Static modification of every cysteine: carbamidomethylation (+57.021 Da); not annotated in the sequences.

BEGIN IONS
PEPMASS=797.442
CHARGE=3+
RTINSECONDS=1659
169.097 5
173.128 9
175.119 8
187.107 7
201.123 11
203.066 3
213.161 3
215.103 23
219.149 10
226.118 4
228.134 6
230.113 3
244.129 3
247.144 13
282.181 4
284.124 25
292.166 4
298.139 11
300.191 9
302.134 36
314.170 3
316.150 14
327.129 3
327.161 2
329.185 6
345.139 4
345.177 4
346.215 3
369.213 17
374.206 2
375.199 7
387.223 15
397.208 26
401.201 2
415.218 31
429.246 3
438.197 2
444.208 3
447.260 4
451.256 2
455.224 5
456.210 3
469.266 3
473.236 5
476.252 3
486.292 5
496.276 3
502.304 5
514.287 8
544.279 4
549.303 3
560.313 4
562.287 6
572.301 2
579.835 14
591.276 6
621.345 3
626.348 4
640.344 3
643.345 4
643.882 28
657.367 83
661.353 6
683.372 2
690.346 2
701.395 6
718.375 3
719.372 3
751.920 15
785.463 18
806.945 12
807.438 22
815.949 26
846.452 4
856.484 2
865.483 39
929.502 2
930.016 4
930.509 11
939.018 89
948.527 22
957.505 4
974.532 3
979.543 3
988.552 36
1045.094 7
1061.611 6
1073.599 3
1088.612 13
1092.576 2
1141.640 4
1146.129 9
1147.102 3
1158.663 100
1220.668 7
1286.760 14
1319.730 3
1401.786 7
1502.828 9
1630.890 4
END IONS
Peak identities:
175.119 → y1 +R
560.313 → y5
657.367 → y6 +P
329.185 → y6 2+
785.463 → y7 +K
948.527 → y8 +Y
1061.611 → y9 +I
1158.663 → y10 +P
579.835 → y10 2+
1286.760 → y11 +K
643.882 → y11 2+
1401.786 → y12 +D
701.395 → y12 2+
1502.828 → y13 +T
751.920 → y13 2+
1630.890 → y14 +Q
815.949 → y14 2+
865.483 → y15 2+ +V
939.018 → y16 2+ +F
988.552 → y17 2+ +V
1045.094 → y18 2+ +L
1088.612 → y19 2+ +S
1146.129 → y20 2+ +D
215.103 → b2 +VD
302.134 → b3 +S
415.218 → b4 +L
514.287 → b5 +V
661.353 → b6 +F
640.344 → y6-NH3
930.509 → y8-H2O
1141.640 → y10-NH3
806.945 → y14-H2O 2+
807.438 → y14-NH3 2+
856.484 → y15-H2O 2+
930.016 → y16-H2O 2+
979.543 → y17-H2O 2+
284.124 → b3-H2O
397.208 → b4-H2O
496.276 → b5-H2O
643.345 → b6-H2O
187.107 → a2
387.223 → a4
486.292 → a5
173.128 → internal-SL-CO
201.123 → internal-SL
203.066 → internal-DS
213.161 → internal-LV
219.149 → internal-VF-CO
228.134 → internal-VQ
230.113 → internal-QT
244.129 → internal-DK
247.144 → internal-VF
282.181 → internal-SLV-H2O
292.166 → internal-YK
298.139 → internal-DSL-H2O
300.191 → internal-SLV
316.150 → internal-DSL
327.129 → internal-QTD-H2O
345.139 → internal-QTD
345.177 → internal-TDK
346.215 → internal-VFV
374.206 → internal-PIY
444.208 → internal-VQTD
447.260 → internal-SLVF
473.236 → internal-QTDK
476.252 → internal-FVQT
502.304 → internal-KPIY
Possible sequences:
* VDSLVFVQTDKPIYKPGQTVR (confident)
PTMs: none
Theoretical neutral mass: 2389.3005 Da
Explained intensity: 88%
Bond coverage: 17 of 20
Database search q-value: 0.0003

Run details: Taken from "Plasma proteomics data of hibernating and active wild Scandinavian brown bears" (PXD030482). Organism(s): Ursus arctos arctos. Recorded for this sample: material: blood plasma (EDTA); extract: 50K MWCO filter permeate. Enzymatic digestion was performed using trypsin. Fragmentation: HCD; instrument: Q Exactive HF.